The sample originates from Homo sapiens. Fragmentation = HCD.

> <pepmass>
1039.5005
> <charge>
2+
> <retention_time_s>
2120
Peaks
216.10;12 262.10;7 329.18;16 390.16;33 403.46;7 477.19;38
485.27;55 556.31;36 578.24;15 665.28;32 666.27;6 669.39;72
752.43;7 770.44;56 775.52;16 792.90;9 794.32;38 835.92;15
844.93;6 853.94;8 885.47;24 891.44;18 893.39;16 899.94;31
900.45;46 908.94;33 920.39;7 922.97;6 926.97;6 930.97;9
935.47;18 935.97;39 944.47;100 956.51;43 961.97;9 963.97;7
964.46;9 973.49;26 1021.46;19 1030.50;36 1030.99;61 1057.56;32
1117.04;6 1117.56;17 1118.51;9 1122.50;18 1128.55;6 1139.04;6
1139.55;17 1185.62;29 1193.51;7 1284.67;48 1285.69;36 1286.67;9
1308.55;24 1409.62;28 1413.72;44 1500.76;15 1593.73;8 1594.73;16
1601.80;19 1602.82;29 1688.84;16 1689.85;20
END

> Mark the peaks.
262.10 is y3 +AGD; 390.16 is y4 +Q; 477.19 is y5 +S; 578.24 is y6 +T; 665.28 is y7 +S; 794.32 is y8 +E; 893.39 is y9 +V; 1021.46 is y11 +GA; 1122.50 is y12 +T; 1193.51 is y13 +A; 1308.55 is y14 +N[+0.9840]; 1409.62 is y15 +T; 1593.73 is y17 +AL; 329.18 is b3 +KAE; 485.27 is b5 +GV; 556.31 is b6 +A; 669.39 is b7 +L; 770.44 is b8 +T; 885.47 is b9 +N[+0.9840]; 956.51 is b10 +A; 1057.56 is b11 +T; 1185.62 is b13 +GA; 1284.67 is b14 +V; 1413.72 is b15 +E; 1500.76 is b16 +S; 1601.80 is b17 +T; 1688.84 is b18 +S; 844.93 is b18^2; 908.94 is b19^2 +Q; 944.47 is b20^2 +A; 752.43 is b8-18; 792.90 is b17-17^2; 835.92 is b18-18^2; 899.94 is b19-18^2; 900.45 is b19-17^2; 935.47 is b20-18^2; 935.97 is b20-17^2; 963.97 is b21-18^2; 964.46 is b21-17^2; 1030.50 is p-18^2; 1030.99 is p-17^2; 216.10 is internal-SQ; 1594.73 is y17 iso1; 1689.85 is b18 iso1

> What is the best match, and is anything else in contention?
KAEGVALTN[+0.9840]ATGAVESTSQAGD
Probability: 99%
Close rivals: -

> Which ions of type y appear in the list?
y3, y4, y5, y6, y7, y8, y9, y11, y12, y13, y14, y15 and y17.

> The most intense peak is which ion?
The annotation at m/z 944.47 is b20^2, which stands for the first 20 residues (KAEGVALTNATGAVESTSQA), charge 2+.

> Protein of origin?
Protein kinase C and casein kinase substrate in neurons protein 1 (PACSIN1, Q9BY11), residues 322 to 343.

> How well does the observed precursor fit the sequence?
Using the theoretical m/z of 1039.4978, one obtains an error of +2.6 ppm.